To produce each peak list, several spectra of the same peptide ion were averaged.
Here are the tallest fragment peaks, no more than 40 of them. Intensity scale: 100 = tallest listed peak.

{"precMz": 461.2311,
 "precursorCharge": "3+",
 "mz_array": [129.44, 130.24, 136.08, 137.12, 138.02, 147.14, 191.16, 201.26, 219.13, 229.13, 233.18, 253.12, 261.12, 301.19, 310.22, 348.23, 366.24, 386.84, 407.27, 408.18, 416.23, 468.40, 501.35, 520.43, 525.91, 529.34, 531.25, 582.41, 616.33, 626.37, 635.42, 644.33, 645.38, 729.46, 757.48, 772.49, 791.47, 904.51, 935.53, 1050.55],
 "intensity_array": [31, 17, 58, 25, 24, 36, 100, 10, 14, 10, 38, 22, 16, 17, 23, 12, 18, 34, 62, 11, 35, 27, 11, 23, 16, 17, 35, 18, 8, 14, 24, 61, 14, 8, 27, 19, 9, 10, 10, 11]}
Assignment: AFLDYHDIPYK
Assignment confidence: 99%
Lower-ranked matches: none
Modified residues: none; Elemental formula: C67H92N14O18; Explained intensity: 51%
Peak identities: 136.08 imm(Y) | 147.14 y1 | 191.16 a2 | 219.13 b2 | 310.22 y2 | 386.84 y6²⁺ | 407.27 y3 | 408.18 y3+i | 468.40 y7²⁺ | 520.43 y4 | 525.91 y8²⁺ | 582.41 y9²⁺ | 635.42 y5 | 729.46 b6-H2O | 772.49 y6 | 935.53 y7 | 1050.55 y8

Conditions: Organism of origin: Zea mays. Fragmentation type: HCD. Fragment masses are of low resolution, good to about 0.5 m/z.